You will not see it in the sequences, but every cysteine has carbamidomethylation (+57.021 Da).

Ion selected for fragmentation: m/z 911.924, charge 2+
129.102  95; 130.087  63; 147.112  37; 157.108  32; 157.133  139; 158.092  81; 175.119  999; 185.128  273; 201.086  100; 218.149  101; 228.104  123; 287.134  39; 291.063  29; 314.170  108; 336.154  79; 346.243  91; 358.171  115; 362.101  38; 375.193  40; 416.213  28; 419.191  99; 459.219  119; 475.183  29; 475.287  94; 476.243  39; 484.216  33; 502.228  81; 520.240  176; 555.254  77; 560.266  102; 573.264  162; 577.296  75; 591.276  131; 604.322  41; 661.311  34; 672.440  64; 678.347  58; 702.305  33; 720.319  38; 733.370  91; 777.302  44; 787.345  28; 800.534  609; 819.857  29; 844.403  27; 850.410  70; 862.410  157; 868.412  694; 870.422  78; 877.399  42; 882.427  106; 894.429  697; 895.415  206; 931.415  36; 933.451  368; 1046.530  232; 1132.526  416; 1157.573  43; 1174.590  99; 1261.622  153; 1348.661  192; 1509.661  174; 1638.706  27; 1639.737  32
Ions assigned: nothing assigned
Peptide: none found
Precursor neutral mass: 1821.833 Da

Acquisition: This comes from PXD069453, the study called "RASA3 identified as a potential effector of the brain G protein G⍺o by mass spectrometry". Origin (species): Mus musculus. Enzyme: trypsin. Fragmentation was carried out by HCD, with Q Exactive Plus as the instrument.